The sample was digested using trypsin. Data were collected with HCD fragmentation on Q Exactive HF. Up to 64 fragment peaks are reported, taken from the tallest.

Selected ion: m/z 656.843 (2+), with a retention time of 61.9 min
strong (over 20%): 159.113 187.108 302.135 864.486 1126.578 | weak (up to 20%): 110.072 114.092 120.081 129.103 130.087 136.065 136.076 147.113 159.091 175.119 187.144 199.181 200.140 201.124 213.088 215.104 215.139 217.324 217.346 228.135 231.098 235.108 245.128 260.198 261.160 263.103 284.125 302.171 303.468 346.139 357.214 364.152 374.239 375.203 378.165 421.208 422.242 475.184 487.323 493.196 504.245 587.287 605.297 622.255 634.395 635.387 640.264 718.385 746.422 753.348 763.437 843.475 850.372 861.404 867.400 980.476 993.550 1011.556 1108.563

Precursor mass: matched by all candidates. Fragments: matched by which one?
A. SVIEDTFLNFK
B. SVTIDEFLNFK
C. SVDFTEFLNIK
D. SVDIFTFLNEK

C, peptide SVDFTEFLNIK.

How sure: confident, 99%
Peaks accounted for: {"120.08": "F immonium", "129.10": "y1-H2O", "130.09": "y1-NH3", "147.11": "y1", "159.11": "a2", "187.11": "b2", "200.14": "int. LN-CO", "213.09": "int. TE-H2O", "215.10": "int. VD", "228.14": "int. LN", "231.10": "int. TE", "235.11": "int. DF-CO", "260.20": "y2", "261.16": "int. FL", "263.10": "int. DF", "284.13": "b3-H2O", "302.14": "b3", "346.14": "int. DFT-H2O", "357.21": "y3-NH3", "364.15": "int. DFT", "374.24": "y3", "375.20": "int. FLN", "378.17": "int. FTE", "487.32": "y4", "493.20": "int. DFTE", "504.25": "int. EFLN", "634.40": "y5", "763.44": "y6", "864.49": "y7", "993.55": "y8-H2O", "1011.56": "y8", "1108.56": "y9-H2O", "1126.58": "y9"}